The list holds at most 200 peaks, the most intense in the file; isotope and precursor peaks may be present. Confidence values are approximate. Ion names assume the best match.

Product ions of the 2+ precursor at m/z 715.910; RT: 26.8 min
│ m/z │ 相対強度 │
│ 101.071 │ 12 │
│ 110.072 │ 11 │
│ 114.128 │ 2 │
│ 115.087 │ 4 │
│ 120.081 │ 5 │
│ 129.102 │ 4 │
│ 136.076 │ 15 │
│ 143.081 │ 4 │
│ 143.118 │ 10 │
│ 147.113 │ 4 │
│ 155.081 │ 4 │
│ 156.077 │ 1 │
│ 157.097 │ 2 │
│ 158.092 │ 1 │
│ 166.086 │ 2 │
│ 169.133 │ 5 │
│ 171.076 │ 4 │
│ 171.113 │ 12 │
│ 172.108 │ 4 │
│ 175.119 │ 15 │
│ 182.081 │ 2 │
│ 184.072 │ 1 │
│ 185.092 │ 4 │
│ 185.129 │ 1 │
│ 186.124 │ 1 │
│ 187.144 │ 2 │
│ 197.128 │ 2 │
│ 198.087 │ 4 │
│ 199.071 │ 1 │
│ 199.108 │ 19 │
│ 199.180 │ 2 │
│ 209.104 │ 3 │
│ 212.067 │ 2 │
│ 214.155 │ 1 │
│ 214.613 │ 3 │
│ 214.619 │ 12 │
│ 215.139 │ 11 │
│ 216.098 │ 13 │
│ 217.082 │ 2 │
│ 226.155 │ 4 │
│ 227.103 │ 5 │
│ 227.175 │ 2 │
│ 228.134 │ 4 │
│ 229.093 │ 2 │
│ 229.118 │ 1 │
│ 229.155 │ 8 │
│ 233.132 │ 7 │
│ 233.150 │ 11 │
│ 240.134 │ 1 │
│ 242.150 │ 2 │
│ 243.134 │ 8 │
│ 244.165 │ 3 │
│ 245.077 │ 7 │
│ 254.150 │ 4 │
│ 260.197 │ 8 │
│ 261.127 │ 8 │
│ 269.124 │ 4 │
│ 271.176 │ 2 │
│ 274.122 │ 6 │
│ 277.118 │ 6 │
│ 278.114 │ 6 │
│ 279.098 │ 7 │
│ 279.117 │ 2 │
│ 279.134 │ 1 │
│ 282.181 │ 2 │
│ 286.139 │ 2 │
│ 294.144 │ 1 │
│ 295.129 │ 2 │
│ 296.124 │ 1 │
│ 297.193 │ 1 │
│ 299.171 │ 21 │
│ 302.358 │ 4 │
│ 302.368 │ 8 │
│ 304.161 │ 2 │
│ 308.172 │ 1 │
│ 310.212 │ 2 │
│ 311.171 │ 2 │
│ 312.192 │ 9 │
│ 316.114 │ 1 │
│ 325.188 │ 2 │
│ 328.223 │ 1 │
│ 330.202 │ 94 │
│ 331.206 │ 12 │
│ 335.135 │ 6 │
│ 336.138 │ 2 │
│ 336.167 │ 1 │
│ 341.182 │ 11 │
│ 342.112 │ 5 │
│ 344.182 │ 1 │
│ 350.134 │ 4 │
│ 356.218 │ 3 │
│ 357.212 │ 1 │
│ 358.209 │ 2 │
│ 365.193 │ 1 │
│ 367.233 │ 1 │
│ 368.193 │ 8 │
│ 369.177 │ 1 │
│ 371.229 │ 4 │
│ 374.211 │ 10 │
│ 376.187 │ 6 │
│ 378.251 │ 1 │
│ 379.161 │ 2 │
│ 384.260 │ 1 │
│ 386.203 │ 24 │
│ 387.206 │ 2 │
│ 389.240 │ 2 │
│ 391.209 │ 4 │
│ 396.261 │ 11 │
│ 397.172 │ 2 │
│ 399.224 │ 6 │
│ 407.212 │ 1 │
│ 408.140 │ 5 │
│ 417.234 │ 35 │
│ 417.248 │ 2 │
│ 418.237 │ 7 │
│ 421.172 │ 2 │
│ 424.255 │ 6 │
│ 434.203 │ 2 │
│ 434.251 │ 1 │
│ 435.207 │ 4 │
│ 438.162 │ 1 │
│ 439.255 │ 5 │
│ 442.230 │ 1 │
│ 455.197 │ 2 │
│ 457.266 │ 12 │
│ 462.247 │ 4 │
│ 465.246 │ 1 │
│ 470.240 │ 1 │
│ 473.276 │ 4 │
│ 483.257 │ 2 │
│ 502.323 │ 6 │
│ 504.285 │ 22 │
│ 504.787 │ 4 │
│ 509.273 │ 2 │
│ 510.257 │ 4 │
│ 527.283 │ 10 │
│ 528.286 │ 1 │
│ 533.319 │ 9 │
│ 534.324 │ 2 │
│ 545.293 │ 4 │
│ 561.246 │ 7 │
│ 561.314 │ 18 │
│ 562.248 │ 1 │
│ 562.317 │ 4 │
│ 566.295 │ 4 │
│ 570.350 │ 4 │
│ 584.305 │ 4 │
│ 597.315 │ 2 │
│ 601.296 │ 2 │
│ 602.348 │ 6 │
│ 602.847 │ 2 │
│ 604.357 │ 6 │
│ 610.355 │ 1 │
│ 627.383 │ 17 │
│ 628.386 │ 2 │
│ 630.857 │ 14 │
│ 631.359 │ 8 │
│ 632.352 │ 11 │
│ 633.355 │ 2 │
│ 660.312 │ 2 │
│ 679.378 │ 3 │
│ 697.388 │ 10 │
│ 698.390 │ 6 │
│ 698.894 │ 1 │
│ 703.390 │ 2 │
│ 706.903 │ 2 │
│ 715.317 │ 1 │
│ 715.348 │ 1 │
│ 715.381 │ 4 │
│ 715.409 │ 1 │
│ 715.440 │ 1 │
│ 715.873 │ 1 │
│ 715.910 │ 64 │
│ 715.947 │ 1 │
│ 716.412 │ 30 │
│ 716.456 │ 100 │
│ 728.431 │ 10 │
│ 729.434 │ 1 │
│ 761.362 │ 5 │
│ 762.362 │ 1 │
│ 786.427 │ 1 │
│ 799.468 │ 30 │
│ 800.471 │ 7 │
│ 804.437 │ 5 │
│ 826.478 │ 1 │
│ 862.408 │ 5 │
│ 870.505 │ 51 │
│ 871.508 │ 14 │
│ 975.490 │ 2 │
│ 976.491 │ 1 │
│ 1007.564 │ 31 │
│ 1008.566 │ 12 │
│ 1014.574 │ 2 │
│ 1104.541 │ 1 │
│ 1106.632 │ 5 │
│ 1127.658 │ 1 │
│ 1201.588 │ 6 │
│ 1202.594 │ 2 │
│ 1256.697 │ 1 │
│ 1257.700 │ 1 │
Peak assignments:
ion	m/z
imm H	110.072
a2	143.118
y1-17	158.092
b2	171.113
y1	175.119
b3	228.134
int(GPV)	254.150
a4	297.193
y2	304.161
int(VHA)	308.172
int(TPI)	312.192
b4	325.188
int(AATP)	341.182
int(ILE)	356.218
int(LGPV)	367.233
int(GPVH)	391.209
a5	396.261
y3	417.248
b5	424.255
y9(2+)	504.285
y9(2+)+i	504.787
a6	533.319
a6+i	534.324
b6	561.314
b6+i	562.317
y11(2+)	602.348
y11(2+)+i	602.847
a7	604.357
y5-17	610.355
y5	627.383
y5+i	628.386
y12(2+)	630.857
y12(2+)+i	631.359
b7	632.352
b7+i	633.355
b8	703.390
precursor-18(2+)	706.903
precursor(2+)	715.910
precursor(2+)+i	716.412
y6	728.431
y6+i	729.434
b9-18	786.427
y7	799.468
y7+i	800.471
b9	804.437
y8	870.505
y8+i	871.508
y9	1007.564
y9+i	1008.566
b11	1014.574
y10	1106.632
b12	1127.658
b13	1256.697
b13+i	1257.700
ID: GLGPVHAATPILER - very strong
PTMs: none; Elemental formula: C64H107N19O18; Share of listed intensity explained: 39%; Specificity: one end was not made by the enzyme

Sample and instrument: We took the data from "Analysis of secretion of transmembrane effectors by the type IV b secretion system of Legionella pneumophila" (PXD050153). Source species: Legionella pneumophila. The protein sample was treated with trypsin for digestion. MS2 spectra: HCD, acquired on Q Exactive.